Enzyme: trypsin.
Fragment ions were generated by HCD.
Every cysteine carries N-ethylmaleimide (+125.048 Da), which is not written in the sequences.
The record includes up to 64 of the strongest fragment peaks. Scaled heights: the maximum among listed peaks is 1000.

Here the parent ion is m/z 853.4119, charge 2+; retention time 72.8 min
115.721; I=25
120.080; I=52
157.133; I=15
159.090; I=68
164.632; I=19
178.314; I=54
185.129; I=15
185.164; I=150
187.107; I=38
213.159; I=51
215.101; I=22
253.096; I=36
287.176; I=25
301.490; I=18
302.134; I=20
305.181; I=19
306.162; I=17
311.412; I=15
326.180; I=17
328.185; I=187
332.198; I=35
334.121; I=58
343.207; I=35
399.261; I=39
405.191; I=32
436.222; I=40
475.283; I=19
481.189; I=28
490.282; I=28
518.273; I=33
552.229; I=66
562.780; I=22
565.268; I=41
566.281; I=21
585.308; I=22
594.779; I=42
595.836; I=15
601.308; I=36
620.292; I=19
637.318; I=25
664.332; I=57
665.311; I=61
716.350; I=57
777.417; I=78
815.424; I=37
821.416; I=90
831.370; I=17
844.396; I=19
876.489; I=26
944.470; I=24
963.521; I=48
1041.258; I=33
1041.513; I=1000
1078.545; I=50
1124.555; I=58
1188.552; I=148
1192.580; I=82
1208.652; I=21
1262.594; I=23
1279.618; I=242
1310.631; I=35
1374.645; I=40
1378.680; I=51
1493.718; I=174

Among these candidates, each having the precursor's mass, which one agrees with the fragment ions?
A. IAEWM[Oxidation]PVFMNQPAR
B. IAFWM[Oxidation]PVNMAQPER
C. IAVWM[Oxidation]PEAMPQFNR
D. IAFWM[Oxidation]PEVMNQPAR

D, that is, IAFWM[Oxidation]PEVMNQPAR.

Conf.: 99%
Labelled peaks: y3 (343.21) | y5 (585.31) | y6 (716.35) | y7 (815.42) | y8 (944.47) | y9 (1041.51) | y10 (1188.55) | y10++ (594.78) | y11 (1374.65) | b2 (185.13) | b3 (332.20) | b4 (518.27) | b5 (665.31) | y3-NH3 (326.18) | y10-CH4SO (1124.56) | y10-CH4SO++ (562.78) | y11-CH4SO (1310.63) | a2 (157.13) | a4 (490.28) | a5 (637.32) | prec-CH4SO++ (821.42) | prec-H2O++ (844.40) | int(WM[Oxidation]) (334.12) | int(AFW) (405.19) | int(FWM[Oxidation]) (481.19) | int(AFWM[Oxidation]) (552.23) | imm. F (120.08) | imm. W (159.09)